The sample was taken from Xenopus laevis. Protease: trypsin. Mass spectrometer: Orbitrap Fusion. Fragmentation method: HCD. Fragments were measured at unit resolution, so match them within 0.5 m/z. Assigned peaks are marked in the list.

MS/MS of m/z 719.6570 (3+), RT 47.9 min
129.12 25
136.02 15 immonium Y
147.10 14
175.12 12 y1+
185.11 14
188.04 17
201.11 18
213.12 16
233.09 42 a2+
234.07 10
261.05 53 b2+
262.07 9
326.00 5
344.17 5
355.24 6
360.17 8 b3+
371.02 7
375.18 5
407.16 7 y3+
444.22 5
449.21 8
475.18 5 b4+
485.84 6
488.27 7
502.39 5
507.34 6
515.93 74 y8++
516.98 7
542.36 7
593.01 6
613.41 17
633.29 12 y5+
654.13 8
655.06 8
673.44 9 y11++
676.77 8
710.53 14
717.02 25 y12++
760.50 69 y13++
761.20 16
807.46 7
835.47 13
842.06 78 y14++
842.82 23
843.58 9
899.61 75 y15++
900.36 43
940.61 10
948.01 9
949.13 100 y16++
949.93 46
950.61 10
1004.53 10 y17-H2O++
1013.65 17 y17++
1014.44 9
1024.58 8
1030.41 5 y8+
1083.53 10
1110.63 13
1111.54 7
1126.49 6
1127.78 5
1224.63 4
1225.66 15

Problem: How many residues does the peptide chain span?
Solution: Residues: 18.

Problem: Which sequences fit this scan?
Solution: MEVDYSSTVDQRLPECER
Conf.: 99%

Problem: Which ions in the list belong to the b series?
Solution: b2, b3 and b4.

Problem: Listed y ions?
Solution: y1, y3, y5, y8, y11, y12, y13, y14, y15, y16 and y17.